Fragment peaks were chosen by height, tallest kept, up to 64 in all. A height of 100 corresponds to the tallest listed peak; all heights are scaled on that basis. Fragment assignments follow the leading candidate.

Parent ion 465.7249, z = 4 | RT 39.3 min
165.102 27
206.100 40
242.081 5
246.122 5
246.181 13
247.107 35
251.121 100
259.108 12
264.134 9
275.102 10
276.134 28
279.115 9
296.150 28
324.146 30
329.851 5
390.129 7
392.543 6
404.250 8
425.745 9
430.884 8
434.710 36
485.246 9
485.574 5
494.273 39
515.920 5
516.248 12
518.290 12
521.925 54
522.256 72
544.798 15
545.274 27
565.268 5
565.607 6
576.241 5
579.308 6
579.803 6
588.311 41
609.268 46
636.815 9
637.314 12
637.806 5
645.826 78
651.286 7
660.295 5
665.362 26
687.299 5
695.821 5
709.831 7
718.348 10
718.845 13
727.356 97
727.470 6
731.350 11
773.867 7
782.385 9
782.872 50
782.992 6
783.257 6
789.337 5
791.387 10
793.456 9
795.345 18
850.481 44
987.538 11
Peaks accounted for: [(246.181, "y2 +VK"), (404.250, "y4 +GT"), (518.290, "y5 +N"), (665.362, "y6 +F"), (793.456, "y7 +K"), (850.481, "y8 +G"), (425.745, "y8²⁺"), (987.538, "y9 +H"), (494.273, "y9²⁺"), (329.851, "y9³⁺"), (544.798, "y10²⁺ +T"), (588.311, "y11²⁺ +S"), (392.543, "y11³⁺"), (645.826, "y12²⁺ +D"), (430.884, "y12³⁺"), (727.356, "y13²⁺ +Y"), (485.246, "y13³⁺"), (791.387, "y14²⁺ +Q"), (279.115, "b2 +MF"), (579.308, "y11-H2O²⁺"), (579.803, "y11-NH3²⁺"), (636.815, "y12-H2O²⁺"), (637.314, "y12-NH3²⁺"), (718.348, "y13-H2O²⁺"), (718.845, "y13-NH3²⁺"), (782.385, "y14-H2O²⁺"), (782.872, "y14-NH3²⁺"), (251.121, "a2"), (276.134, "FQ internal")]
Hits:
1. MFQYDSTHGKFNGTVK	near certain
PTMs: none; Elemental formula: C83H122N22O25S; Theoretical neutral mass: 1858.8672 Da; Precursor mass error: +1.8 ppm; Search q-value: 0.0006; Specificity: one end was not made by the enzyme

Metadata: Derived from Mus musculus. The sample: material: tibialis anterior muscle (pooled); extract: diGly (K-ε-GG) ubiquitin remnant peptide enrichment. The proteins had been digested by trypsin. Instrument: Orbitrap Fusion Lumos; fragmentation: HCD.